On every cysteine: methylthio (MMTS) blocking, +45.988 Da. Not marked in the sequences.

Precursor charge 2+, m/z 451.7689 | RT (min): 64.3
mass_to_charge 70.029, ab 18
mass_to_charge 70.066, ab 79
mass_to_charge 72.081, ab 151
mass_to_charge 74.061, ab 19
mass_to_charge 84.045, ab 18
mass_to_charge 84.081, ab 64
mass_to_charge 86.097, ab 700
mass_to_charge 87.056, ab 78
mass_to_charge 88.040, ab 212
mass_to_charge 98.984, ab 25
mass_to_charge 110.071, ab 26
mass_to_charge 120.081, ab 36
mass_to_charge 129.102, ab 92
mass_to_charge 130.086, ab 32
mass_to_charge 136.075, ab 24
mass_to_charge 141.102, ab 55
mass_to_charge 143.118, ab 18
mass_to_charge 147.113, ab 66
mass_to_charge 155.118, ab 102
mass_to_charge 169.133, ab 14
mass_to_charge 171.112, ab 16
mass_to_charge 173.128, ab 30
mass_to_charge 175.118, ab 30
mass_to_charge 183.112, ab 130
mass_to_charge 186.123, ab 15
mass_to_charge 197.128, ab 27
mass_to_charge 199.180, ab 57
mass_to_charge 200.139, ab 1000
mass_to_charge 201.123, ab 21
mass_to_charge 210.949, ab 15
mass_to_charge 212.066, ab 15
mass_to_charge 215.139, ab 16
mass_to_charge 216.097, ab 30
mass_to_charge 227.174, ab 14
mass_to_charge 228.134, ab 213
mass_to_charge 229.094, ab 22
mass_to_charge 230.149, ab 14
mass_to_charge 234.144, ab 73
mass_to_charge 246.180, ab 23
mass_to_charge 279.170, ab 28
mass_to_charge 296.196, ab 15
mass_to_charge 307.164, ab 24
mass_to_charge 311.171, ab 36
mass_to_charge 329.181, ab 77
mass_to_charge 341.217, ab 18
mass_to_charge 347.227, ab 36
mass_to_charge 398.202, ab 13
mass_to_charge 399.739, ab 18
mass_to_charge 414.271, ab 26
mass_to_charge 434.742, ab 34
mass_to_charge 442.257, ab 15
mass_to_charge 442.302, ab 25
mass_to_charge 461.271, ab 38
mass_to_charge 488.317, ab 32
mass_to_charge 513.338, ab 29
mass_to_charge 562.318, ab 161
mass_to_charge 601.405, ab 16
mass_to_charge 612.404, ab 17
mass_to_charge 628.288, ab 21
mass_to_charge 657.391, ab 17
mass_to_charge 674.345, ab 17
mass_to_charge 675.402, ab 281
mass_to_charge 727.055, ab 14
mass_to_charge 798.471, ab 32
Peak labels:
y1 +K	147.11
y2 +S	234.14
y3 +L	347.23
y4 +N	461.27
y5 +T	562.32
y6 +I	675.40
b2 +NI	228.13
b3 +I	341.22
y1-H2O	129.10
y1-NH3	130.09
y6-H2O	657.39
a1	87.06
a2	200.14
int. LS-CO	173.13
int. LS-H2O	183.11
int. IT-H2O	197.13
int. II-CO	199.18
int. LS	201.12
int. IT	215.14
int. TN	216.10
int. II	227.17
int. ITN-H2O	311.17
int. ITN	329.18
imm(T)	74.06
imm(K-NH3)	84.08
imm(L/I)	86.10
Interpretation: NIITNLSK
Confidence in the match: 0.99
Molecular formula: C39H71N11O13
Calculated mass: 901.5233 Da
Precursor error: -0.0 ppm
Share of listed intensity explained: 72%
Bonds covered: 6 of 7
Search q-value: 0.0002
Organism: Homo sapiens
Observed mass: 901.523 Da
Stretches of unproven order: N1-I2

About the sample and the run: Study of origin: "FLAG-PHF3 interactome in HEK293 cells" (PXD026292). Taxonomy: Homo sapiens. The study identifies PHF3 as a reader of the phosphorylated RNA polymerase II C-terminal domain and a regulator of transcription and mRNA stability. This dataset maps the PHF3 interactome: FLAG-tagged PHF3 was transiently expressed in HEK293T cells and immunoprecipitated with anti-FLAG beads, with empty-vector immunoprecipitations as controls, across several independent experiments. The sample: strain: HEK293T; material: cells (anti-FLAG immunoprecipitate); time: 48 h after transfection. The digestion used trypsin. Recorded with HCD fragmentation (instrument: Q Exactive).